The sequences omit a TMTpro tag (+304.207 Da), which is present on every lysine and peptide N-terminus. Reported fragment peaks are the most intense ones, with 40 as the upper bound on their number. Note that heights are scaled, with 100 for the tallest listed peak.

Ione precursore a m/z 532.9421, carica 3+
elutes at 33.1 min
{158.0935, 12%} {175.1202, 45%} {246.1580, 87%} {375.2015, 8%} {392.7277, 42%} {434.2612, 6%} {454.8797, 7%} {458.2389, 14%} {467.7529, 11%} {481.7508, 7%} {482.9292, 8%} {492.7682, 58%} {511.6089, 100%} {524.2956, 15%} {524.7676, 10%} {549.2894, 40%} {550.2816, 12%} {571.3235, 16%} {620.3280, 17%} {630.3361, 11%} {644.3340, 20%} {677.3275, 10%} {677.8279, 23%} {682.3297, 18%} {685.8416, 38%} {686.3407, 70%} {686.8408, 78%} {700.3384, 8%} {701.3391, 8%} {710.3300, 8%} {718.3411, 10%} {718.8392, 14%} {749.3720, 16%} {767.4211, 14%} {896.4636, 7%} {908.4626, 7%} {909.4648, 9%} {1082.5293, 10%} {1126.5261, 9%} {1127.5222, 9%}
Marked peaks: [(175.1202, "y1 +R"), (246.1580, "y2 +A"), (375.2015, "y3 +E"), (524.7676, "y9 2+"), (434.2612, "b1 +E"), (549.2894, "b2 +D"), (620.3280, "b3 +A"), (749.3720, "b4 +E"), (481.7508, "b6 2+ +GR"), (158.0935, "y1-NH3"), (458.2389, "y4-CH4SO"), (571.3235, "y5-CH4SO"), (492.7682, "y9-CH4SO 2+"), (511.6089, "p-CH4SO 3+")]
Putative peptide: EDAEGRLM(ox)EAR
Certainty: very strong
Precursor error: +9.2 ppm
Matched intensity: 48%
Source protein: Neurofilament light polypeptide (Nefl, P08551)
Measured neutral mass: 1595.804 Da

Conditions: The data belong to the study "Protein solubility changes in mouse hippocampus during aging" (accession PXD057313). Taxonomy: Mus musculus. The study examines how protein solubility changes in the mouse hippocampus during aging, profiling soluble and insoluble protein fractions. Samples from different ages and fractions were labelled with 18-plex TMT, pooled, and fractionated by basic pH reverse phase chromatography, so each run holds all conditions. Hippocampal tissue fractions run on short gels, in-gel trypsin digestion, TMT18-plex labelling, pooled, basic pH RP fractionation, nano C18 90 min gradient LC-MS/MS on Orbitrap Exploris 480, data-dependent HCD. Experimental condition: run type: fraction series; material: hippocampus; fraction: 7. Digestion protease: trypsin. Spectra from Orbitrap Exploris 480, fragmentation method HCD.